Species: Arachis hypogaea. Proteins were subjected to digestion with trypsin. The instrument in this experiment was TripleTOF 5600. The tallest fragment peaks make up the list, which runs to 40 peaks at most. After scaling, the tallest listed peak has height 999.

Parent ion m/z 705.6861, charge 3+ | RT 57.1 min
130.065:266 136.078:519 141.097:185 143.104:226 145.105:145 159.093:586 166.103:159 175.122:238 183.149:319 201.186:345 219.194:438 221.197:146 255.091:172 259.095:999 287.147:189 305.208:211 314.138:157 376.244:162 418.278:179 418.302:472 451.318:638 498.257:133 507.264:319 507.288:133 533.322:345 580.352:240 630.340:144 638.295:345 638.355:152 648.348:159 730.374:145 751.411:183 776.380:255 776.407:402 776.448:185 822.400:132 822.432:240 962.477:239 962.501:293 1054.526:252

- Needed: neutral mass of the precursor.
  It comes to 2114.036 Da, via (m/z − 1.00728) × 3.

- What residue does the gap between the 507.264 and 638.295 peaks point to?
  A difference of 131.031 is observed; it matches methionine (M), residue mass 131.040.

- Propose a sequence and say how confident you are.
  (itraq8)-LN(deam)DQWVTMALMGGFAR (confident, 99%)

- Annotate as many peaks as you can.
  159.093	immonium W
418.302	b1
776.407	b4
638.295	y6
533.322	b2
507.264	y5
1054.526	y10
822.432	y8
962.477	b5
175.122	y1
648.348	b3
630.340	b3-H2O

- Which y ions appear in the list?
  y1, y5, y6, y8 and y10.

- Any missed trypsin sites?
  None present.